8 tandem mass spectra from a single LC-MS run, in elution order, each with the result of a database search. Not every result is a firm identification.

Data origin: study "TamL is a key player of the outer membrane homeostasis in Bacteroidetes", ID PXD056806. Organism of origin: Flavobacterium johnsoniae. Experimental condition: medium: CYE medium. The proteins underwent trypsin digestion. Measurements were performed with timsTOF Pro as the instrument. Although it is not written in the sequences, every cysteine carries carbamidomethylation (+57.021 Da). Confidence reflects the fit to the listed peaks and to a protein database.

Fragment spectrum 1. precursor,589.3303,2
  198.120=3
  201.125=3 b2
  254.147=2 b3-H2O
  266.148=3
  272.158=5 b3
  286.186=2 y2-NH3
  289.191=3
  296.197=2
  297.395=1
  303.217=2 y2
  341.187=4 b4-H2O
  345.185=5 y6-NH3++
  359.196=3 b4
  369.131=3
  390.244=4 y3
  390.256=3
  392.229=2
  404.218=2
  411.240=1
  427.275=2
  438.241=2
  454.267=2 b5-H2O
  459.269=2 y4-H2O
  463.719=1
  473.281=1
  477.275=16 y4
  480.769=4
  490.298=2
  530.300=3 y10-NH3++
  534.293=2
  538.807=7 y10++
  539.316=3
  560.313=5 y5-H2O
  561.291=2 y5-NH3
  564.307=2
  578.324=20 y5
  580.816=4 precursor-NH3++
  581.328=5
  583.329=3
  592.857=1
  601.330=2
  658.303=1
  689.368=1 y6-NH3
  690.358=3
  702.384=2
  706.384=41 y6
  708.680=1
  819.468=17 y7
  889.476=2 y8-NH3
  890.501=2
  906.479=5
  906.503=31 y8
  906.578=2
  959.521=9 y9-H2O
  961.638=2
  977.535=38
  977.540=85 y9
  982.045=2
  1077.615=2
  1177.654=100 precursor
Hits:
1) TVASLQTSSKR 0.99

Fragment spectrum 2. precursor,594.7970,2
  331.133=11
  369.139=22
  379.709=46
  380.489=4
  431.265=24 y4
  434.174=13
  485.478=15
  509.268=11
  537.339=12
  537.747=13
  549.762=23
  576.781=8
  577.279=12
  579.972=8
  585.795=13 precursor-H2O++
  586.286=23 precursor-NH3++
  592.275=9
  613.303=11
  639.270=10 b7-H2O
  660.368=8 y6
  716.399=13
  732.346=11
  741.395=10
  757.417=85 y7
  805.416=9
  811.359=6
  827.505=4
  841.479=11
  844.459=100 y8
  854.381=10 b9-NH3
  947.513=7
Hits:
1) GDATSPQTLGNK 0.90

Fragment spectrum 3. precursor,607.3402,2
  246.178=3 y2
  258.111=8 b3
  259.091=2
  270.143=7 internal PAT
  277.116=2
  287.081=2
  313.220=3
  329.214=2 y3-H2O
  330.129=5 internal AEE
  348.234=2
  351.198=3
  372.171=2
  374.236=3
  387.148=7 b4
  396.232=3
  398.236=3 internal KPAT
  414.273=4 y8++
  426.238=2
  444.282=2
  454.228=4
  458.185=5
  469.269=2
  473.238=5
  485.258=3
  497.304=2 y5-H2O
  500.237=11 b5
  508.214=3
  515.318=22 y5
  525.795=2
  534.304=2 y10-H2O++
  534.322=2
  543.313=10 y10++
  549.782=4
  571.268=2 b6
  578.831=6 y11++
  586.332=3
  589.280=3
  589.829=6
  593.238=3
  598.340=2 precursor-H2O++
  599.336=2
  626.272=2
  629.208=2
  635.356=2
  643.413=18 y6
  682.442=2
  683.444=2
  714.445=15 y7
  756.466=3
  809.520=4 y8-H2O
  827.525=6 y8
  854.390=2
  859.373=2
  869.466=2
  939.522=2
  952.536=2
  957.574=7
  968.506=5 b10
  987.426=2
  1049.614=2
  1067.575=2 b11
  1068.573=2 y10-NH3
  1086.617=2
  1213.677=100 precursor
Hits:
1) GAEELAKPATVK 0.99

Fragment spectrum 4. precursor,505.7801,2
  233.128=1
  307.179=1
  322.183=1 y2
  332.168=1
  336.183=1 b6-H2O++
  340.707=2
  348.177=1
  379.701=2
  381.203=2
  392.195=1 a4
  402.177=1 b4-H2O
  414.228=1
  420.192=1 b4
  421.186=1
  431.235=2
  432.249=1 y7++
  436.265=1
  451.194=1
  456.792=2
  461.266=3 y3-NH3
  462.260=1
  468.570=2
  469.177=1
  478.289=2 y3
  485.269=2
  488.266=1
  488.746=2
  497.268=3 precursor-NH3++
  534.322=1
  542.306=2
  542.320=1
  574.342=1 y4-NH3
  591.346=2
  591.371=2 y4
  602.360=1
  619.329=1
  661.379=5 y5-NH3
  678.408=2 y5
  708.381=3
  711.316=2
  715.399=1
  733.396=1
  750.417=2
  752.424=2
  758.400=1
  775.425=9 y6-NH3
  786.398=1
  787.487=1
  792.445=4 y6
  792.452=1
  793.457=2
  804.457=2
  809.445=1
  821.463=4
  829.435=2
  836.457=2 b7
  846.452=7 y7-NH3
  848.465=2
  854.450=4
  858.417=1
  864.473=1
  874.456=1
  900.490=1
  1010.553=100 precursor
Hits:
1) FANSLRFR 0.99

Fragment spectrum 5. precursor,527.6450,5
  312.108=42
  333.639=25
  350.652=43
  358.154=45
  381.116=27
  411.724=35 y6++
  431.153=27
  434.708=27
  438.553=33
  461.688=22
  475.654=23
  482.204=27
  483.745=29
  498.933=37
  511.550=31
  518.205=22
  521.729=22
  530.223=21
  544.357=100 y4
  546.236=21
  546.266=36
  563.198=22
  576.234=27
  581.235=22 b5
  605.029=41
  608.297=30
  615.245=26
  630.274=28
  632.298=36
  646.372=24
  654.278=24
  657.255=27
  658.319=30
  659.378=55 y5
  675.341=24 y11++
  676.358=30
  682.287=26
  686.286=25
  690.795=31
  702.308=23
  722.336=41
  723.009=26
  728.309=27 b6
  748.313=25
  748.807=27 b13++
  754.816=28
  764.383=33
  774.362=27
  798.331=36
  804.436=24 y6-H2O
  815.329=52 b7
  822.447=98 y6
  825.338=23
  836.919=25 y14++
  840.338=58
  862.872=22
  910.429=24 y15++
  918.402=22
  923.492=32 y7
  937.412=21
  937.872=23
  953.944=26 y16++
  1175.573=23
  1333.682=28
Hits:
1) AENHEFSFEGHPNNTTYDQLKR 0.90

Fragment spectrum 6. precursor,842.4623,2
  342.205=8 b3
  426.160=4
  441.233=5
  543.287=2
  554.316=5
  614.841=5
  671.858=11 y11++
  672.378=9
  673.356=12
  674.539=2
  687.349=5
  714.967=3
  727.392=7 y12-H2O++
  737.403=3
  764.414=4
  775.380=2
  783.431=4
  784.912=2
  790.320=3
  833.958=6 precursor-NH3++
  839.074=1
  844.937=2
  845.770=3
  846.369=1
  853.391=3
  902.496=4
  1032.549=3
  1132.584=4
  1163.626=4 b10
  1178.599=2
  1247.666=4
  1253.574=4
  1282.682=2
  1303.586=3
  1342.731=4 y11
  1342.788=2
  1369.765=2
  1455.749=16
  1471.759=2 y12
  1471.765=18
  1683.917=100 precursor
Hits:
1) VIETHLNNELFNLK 0.60

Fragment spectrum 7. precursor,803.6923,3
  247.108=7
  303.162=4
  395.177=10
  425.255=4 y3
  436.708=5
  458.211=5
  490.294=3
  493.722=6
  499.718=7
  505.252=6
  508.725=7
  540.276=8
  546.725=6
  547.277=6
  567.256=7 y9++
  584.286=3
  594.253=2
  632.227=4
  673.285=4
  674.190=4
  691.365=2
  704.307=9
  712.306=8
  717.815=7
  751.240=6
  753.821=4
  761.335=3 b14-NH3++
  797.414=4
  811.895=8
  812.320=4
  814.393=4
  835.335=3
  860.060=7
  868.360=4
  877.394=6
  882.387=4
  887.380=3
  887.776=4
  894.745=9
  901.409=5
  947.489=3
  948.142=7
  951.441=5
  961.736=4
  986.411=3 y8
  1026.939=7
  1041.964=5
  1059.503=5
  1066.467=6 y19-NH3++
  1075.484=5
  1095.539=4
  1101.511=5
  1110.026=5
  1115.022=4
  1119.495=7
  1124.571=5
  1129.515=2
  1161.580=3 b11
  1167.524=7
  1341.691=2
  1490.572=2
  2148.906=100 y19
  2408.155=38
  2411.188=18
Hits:
1) FLPDGKVDMASDFDDDTDIHR 0.90

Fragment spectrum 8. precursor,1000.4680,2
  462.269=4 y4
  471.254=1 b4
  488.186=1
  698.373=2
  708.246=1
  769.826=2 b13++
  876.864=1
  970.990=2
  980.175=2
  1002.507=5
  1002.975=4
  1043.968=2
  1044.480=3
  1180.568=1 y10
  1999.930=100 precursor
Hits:
1) KVENFDSDMNMNIIMAK 0.60